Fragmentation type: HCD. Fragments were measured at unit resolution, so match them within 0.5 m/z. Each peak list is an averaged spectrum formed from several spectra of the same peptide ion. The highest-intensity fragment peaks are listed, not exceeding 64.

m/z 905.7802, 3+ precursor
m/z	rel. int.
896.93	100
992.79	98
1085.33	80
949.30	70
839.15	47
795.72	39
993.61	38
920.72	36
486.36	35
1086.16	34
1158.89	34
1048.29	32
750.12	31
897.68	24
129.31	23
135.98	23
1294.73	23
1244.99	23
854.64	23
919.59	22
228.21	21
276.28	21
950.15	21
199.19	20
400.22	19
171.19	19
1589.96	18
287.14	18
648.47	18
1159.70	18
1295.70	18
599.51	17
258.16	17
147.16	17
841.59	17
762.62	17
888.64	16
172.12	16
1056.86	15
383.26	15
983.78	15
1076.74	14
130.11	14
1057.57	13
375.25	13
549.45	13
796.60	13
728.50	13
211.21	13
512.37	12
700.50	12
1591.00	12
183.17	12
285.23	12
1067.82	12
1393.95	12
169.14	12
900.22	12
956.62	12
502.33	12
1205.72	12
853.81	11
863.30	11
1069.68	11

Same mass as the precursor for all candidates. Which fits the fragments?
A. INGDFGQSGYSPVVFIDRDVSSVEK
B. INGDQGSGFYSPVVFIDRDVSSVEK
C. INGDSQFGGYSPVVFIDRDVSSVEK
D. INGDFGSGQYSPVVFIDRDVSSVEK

A fits best.

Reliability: confident
Identified fragments: y18++ (992.79) | y20++ (1085.33) | y17++ (949.30) | y15++ (839.15) | y14++ (795.72) | y16++ (920.72) | y21++ (1158.89) | y11+ (1294.73) | y23++ (1244.99) | y8+ (919.59) | b2+ (228.21) | y2+ (276.28) | b4+ (400.22) | y14+ (1589.96) | y6+ (648.47) | y11+ isotope (1295.70) | y2-H2O+ (258.16) | y1+ (147.16) | b16++ (841.59) | y19++ (1056.86) | b4-NH3+ (383.26) | y18-H2O++ (983.78) | y3+ (375.25) | y5+ (549.45) | b2-NH3+ (211.21) | y14+ isotope (1591.00) | b3+ (285.23) | p-H2O+++ (900.22)